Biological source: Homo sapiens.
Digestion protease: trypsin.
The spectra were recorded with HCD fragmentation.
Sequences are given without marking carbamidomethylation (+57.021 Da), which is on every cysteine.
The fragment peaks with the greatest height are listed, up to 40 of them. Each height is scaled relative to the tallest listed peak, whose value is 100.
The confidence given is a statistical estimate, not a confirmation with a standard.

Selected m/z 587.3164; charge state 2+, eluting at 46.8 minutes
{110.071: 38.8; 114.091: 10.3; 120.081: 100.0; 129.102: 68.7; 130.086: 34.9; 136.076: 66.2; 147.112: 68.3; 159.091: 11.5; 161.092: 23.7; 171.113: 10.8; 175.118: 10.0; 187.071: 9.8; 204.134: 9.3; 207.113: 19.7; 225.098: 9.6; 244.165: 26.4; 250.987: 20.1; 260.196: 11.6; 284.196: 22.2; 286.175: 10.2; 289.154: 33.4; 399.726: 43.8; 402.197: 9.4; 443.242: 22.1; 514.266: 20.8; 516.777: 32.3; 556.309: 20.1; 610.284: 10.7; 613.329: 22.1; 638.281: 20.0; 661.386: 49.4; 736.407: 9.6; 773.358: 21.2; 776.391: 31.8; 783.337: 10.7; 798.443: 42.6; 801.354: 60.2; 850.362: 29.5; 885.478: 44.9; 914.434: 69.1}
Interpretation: (ac)-VFSHSSNLIK - 99%
PTMs: acetylation on the N-terminus
Calculated mass: 1172.6190 Da
Error: -0.6 ppm
Bond coverage: 7 of 9
Taxon: Homo sapiens
Fragment matches: {"120.081": "imm(F)", "914.434": "b8", "129.102": "y1-H2O", "147.112": "y1", "801.354": "b7", "661.386": "y6", "885.478": "y8", "399.726": "y7++", "798.443": "y7", "110.071": "imm(H)", "130.086": "y1-NH3", "289.154": "b2", "516.777": "y9++", "443.242": "y8++", "773.358": "a7", "514.266": "b9++", "260.196": "y2", "783.337": "b7-H2O", "114.091": "a1", "225.098": "internal-SH", "402.197": "internal-SSNL"}